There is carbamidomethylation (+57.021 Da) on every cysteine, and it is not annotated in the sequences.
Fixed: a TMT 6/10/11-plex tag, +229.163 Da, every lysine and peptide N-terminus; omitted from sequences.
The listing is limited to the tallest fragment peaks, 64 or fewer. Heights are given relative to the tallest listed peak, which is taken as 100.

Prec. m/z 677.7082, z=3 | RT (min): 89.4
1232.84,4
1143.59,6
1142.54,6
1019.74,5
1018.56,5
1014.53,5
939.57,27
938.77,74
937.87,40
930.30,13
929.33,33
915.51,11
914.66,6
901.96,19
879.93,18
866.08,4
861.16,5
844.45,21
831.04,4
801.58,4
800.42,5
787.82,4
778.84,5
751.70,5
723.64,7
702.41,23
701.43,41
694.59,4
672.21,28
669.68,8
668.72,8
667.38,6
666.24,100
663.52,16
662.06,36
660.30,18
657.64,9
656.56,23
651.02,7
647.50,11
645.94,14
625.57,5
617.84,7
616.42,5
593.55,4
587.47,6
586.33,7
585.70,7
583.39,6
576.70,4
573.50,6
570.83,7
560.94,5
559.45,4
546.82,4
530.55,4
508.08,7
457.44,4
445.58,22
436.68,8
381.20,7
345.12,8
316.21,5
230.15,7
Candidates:
1. DIQDVNVEEEKVR (secure, 99%)
Chemical formula: C81[13C]8H149N21[15N]2O30
Intensity explained: 37%
Bonds covered: 9 of 12
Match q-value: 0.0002
Source protein: Cytochrome b-245 chaperone 1 (Cybc1, Q3TYS2)
Species: Mus musculus
Residues the ladder does not order: I2-Q3, E9-K11
Explained peaks: b1 (345.12) | y5++ (445.58) | y7++ (559.45) | b3 (586.33) | y8++ (616.42) | y9++ (666.24) | b4 (701.43) | b4 M+1 (702.41) | y10++ (723.64) | b5 (800.42) | y12++ (844.45) | b11++ (879.93) | b6 (914.66) | b12++ (929.33) | y6 (1018.56) | b8 (1142.54)

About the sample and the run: The sample was sourced from Mus musculus. Conditions of this sample: strain: NIH3T3; material: cell lysate; extract: biotinylated 20(S)-hydroxycholesterol probe pulldown; method: TMT6plex labelling, real-time search. Proteolysis: trypsin. Fragmentation mode: CID. Expect fragment mass errors of up to 0.5 m/z.